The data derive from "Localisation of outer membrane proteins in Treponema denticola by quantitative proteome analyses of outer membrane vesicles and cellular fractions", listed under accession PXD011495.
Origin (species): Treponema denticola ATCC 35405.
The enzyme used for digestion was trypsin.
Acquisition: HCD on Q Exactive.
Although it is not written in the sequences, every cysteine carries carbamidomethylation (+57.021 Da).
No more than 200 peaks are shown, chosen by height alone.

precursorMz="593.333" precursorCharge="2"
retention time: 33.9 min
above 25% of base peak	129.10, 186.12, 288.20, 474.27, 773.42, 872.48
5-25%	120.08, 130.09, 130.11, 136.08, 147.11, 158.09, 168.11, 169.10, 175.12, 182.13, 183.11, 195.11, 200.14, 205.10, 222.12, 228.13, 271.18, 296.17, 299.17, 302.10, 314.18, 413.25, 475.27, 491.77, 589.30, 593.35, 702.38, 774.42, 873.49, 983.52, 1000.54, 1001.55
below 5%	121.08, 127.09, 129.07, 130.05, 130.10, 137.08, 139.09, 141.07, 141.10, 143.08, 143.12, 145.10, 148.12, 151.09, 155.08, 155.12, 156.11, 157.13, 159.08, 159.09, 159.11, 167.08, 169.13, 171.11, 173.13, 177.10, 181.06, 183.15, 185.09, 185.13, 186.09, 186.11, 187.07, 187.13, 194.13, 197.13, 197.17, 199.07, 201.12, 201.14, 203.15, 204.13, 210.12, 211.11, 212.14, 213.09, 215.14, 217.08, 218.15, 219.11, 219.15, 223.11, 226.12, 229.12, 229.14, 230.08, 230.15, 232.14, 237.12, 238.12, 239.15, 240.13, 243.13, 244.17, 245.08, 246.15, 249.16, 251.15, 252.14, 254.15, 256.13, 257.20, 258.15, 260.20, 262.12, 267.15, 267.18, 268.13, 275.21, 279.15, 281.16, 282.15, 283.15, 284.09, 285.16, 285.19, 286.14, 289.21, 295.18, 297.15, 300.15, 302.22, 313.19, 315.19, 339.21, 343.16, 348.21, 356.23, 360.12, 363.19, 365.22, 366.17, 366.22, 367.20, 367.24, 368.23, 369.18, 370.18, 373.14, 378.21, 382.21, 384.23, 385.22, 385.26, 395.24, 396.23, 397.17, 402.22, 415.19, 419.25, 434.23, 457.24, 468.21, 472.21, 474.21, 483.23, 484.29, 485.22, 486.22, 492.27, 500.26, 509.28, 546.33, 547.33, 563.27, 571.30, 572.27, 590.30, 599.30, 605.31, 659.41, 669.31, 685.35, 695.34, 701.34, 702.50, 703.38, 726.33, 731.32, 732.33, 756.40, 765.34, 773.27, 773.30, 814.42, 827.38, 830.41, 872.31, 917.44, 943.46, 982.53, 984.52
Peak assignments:
175.12  y1
288.20  y2
474.27  y4
589.30  y5
702.38  y6
773.42  y7
872.48  y8
1000.54  y9
186.12  b2
314.18  b3
413.25  b4
484.29  b5
158.09  y1-NH3
271.18  y2-NH3
457.24  y4-NH3
572.27  y5-NH3
685.35  y6-NH3
982.53  y9-H2O
983.52  y9-NH3
491.77  y9-H2O++
168.11  b2-H2O
169.10  b2-NH3
296.17  b3-H2O
297.15  b3-NH3
395.24  b4-H2O
396.23  b4-NH3
143.12  internal VA-CO
157.13  internal AI-CO
159.08  internal GE-CO
171.11  internal VA
185.13  internal AI
187.07  internal GE
200.14  internal QV-CO
201.12  internal ID-CO
215.14  internal EL-CO
228.13  internal QV
229.12  internal ID
243.13  internal EL
284.09  internal DGE-H2O
286.14  internal IDG
299.17  internal QVA
302.10  internal DGE
356.23  internal KQV
187.13  b2 13C
201.14  internal QV-CO 13C
229.14  internal QV 13C
289.21  y2 13C
315.19  b3 13C
475.27  y4 13C
492.27  y9-H2O++ 13C
590.30  y5 13C
703.38  y6 13C
774.42  y7 13C
873.49  y8 13C
984.52  y9-NH3 13C
1001.55  y9 13C
Potential peptides:
1. GKQVAIDGELR (0.99)
Monoisotopic mass: 1184.6513 Da | Share of listed intensity explained: 57% | Protein: Single-stranded DNA-binding protein (ssb, Q73M33) | Residues: 71-81 | Measured neutral mass: 1184.651 Da | Order taken from the database: G1-K2, G8-E9